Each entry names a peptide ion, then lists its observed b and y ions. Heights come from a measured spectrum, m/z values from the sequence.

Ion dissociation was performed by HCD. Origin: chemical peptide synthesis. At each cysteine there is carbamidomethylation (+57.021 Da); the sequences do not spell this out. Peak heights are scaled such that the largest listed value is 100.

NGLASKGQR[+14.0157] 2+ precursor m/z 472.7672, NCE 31
660.379; 100 = y6
589.342; 47 = y5
285.156; 43 = b3
172.072; 41 = b2
415.746; 36 = y8++
374.215; 27 = y3
387.235; 20 = y7++
502.310; 17 = y4
330.693; 15 = y6++
189.135; 11 = y1
295.174; 9 = y5++

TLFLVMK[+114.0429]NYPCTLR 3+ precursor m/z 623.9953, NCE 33
646.334; 100 = y5
923.440; 45 = y7
215.139; 41 = b2
809.397; 25 = y6
648.813; 18 = y9++
362.207; 17 = b3
1165.578; 17 = y8
1296.619; 14 = y9
583.293; 12 = y8++
549.281; 11 = y4
323.671; 10 = y5++
698.347; 9 = y10++
175.119; 8 = y1
389.251; 5 = y3
754.889; 5 = y11++
828.423; 5 = y12++
1395.687; 5 = y10
288.203; 4 = y2
475.292; 4 = b4
405.202; 2 = y6++
574.360; 2 = b5

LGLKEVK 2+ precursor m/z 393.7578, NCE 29
673.424; 100 = y6
337.216; 60 = y6++
147.113; 37 = y1
503.319; 35 = y4
246.181; 26 = y2
541.334; 25 = b5
616.403; 22 = y5
375.224; 21 = y3
171.113; 18 = b2
640.403; 14 = b6
308.705; 13 = y5++
412.292; 6 = b4
284.197; 3 = b3
252.163; 2 = y4++

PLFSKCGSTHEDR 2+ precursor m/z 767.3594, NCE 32
961.379; 100 = y8
662.291; 84 = y11++
211.144; 74 = b2
1176.506; 54 = y10
801.349; 42 = y7
1323.575; 34 = y11
175.119; 31 = y1
718.833; 31 = y12++
1089.474; 30 = y9
290.146; 13 = y2
588.757; 13 = y10++
358.213; 12 = b3
573.340; 9 = b5
1359.600; 8 = b12
445.245; 7 = b4

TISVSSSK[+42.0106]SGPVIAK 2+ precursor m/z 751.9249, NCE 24
1102.610; 100 = y11
1288.711; 62 = y13
1015.578; 47 = y10
671.409; 39 = y7
644.859; 38 = y13++
215.139; 35 = b2
218.150; 34 = y2
928.546; 28 = y9
584.377; 24 = y6
331.234; 21 = y3
302.171; 20 = b3
841.514; 20 = y8
551.809; 18 = y11++
1201.679; 17 = y12
1285.700; 11 = b13
527.355; 10 = y5
147.113; 8 = y1
488.271; 7 = b5
601.343; 7 = y12++
1172.616; 7 = b12
401.239; 6 = b4
508.293; 3 = y10++
832.441; 3 = b8
919.473; 3 = b9
1356.737; 3 = b14
464.777; 1 = y9++
976.495; 1 = b10

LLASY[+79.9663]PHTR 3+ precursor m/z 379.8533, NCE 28
510.278; 100 = y4
456.192; 29 = y7++
840.340; 24 = y6
420.674; 22 = y6++
753.308; 15 = y5
175.119; 14 = y1
255.643; 13 = y4++
276.167; 12 = y2
377.158; 11 = y5++
413.226; 11 = y3
911.377; 11 = y7
227.175; 8 = b2
207.116; 7 = y3++

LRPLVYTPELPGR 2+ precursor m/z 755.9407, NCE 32
1241.689; 100 = y11
270.192; 45 = b2
1069.604; 41 = b9
442.277; 36 = y4
932.484; 23 = y8
1182.688; 23 = b10
668.373; 18 = y6
175.119; 14 = y1
329.193; 14 = y3
769.420; 14 = y7
843.509; 9 = b7
1031.552; 9 = y9
621.348; 5 = y11++
699.399; 5 = y12++